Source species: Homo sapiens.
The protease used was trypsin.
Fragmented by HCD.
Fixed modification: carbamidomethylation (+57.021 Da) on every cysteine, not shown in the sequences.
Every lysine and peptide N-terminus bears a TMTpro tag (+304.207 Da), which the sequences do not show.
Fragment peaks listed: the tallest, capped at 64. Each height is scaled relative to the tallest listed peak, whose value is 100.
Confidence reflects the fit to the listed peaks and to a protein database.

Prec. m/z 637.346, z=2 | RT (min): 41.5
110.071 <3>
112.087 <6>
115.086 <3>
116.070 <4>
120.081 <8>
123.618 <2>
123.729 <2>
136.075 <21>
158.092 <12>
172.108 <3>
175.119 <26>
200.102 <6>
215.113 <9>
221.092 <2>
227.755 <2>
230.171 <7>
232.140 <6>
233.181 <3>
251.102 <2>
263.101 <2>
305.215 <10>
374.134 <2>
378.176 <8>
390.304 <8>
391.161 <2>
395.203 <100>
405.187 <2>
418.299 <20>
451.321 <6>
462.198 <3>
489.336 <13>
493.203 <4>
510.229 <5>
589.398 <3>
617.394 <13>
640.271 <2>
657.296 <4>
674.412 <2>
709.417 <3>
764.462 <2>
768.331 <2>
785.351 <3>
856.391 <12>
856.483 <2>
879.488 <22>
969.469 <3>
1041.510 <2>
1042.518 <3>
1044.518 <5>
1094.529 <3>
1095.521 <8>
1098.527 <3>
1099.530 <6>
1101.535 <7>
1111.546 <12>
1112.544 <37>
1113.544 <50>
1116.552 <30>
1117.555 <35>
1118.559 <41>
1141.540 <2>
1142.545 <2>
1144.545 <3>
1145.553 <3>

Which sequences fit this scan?
LAQFDYGR
P(correct): 99%

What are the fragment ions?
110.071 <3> ?
112.087 <6> imm R-NH3
115.086 <3> ?
116.070 <4> ?
120.081 <8> imm F
123.618 <2> ?
123.729 <2> ?
136.075 <21> imm Y
158.092 <12> y1-NH3
172.108 <3> internal AQ-CO
175.119 <26> y1
200.102 <6> internal AQ
215.113 <9> y2-NH3
221.092 <2> internal YG
227.755 <2> ?
230.171 <7> ?
232.140 <6> y2
233.181 <3> ?
251.102 <2> ?
263.101 <2> internal FD
305.215 <10> cleaved tag
374.134 <2> ?
378.176 <8> y3-NH3
390.304 <8> a1
391.161 <2> internal QFD
395.203 <100> y3
405.187 <2> ?
418.299 <20> b1
451.321 <6> ?
462.198 <3> internal AQFD
489.336 <13> b2
493.203 <4> y4-NH3
510.229 <5> y4
589.398 <3> a3
617.394 <13> b3
640.271 <2> y5-NH3
657.296 <4> y5
674.412 <2> ?
709.417 <3> ?
764.462 <2> b4
768.331 <2> y6-NH3
785.351 <3> y6
856.391 <12> y7
856.483 <2> ?
879.488 <22> b5
969.469 <3> ?
1041.510 <2> ?
1042.518 <3> ?
1044.518 <5> ?
1094.529 <3> ?
1095.521 <8> ?
1098.527 <3> ?
1099.530 <6> ?
1101.535 <7> ?
1111.546 <12> ?
1112.544 <37> ?
1113.544 <50> ?
1116.552 <30> ?
1117.555 <35> ?
1118.559 <41> ?
1141.540 <2> ?
1142.545 <2> ?
1144.545 <3> ?
1145.553 <3> ?

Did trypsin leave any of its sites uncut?
None present.

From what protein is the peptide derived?
ATPase family AAA domain-containing protein 3A (ATAD3A, Q9NVI7), residues 506 to 513 (not unique: other genes encoding it, 2).

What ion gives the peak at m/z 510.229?
The peak at m/z 510.229 is assigned to y4, which represents the last 4 residues (DYGR), charge 1+.